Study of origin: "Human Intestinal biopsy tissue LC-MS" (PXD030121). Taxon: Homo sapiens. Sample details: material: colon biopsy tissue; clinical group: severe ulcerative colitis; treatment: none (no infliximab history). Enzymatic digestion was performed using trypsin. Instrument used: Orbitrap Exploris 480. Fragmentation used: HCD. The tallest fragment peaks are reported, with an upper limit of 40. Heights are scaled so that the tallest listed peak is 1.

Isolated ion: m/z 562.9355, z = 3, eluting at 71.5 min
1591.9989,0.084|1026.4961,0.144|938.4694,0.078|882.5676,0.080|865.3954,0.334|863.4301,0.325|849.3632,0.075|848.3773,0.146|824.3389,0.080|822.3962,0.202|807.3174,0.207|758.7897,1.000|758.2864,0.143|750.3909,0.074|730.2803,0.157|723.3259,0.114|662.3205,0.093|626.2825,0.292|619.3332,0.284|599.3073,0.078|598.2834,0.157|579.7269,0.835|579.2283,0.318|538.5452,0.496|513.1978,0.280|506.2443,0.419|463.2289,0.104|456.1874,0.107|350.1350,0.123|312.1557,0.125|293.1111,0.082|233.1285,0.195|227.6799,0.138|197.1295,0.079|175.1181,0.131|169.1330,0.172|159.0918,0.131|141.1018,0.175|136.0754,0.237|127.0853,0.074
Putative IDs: {"YGYEIPVDMLC[Carbamidomethyl]K[Carbamyl]R": 0.90}
Monoisotopic mass: 1685.7905 Da
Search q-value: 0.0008
Measured neutral mass: 1685.785 Da
Fragment annotation: imm Y 136.08, y1 175.12, int PVD 312.16, int GYE 350.14, y3 506.24, b4 513.20, a5 598.28, y4 619.33, b5 626.28, b6 723.33, b7 822.40, y6-NH3 848.38, y6 865.40